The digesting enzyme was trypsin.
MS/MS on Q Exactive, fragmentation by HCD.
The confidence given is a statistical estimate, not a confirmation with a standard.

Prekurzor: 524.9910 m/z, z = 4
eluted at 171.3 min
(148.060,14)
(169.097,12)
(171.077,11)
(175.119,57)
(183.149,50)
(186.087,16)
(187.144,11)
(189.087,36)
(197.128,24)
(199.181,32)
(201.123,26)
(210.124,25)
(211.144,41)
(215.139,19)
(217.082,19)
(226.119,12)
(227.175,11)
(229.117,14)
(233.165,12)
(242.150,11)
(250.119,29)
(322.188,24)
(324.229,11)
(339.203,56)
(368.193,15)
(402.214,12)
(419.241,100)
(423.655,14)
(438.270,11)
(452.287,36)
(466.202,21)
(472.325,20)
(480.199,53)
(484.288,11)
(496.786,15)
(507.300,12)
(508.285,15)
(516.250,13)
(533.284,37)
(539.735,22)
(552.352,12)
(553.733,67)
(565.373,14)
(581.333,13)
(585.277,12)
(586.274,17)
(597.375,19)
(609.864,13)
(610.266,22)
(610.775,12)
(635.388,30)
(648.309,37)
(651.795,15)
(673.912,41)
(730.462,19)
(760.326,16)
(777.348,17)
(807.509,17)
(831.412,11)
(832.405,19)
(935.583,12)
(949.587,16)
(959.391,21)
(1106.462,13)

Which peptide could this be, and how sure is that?
1. KEC[Carbamidomethyl]HC[Carbamidomethyl]MLFLTEDNPFR [99%]

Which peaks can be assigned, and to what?
y3+ (419.241), b8++ (553.733), y1+ (175.119), b7++ (480.199), y4+ (533.284), y5+ (648.309), y3++ (210.124), y2+ (322.188), b7+ (959.391), y6+ (777.348), y6-NH3+ (760.326), b10-H2O++ (651.795), b6++ (423.655), b8+ (1106.462), y3-NH3+ (402.214)

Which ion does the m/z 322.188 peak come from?
That peak, m/z 322.188, is y2+: the last 2 residues (FR), charge 1+.

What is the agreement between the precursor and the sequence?
The theoretical m/z is 524.9892, which gives an error of +3.4 ppm.

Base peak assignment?
m/z 419.241 represents y3+, namely the last 3 residues (PFR), charge 1+.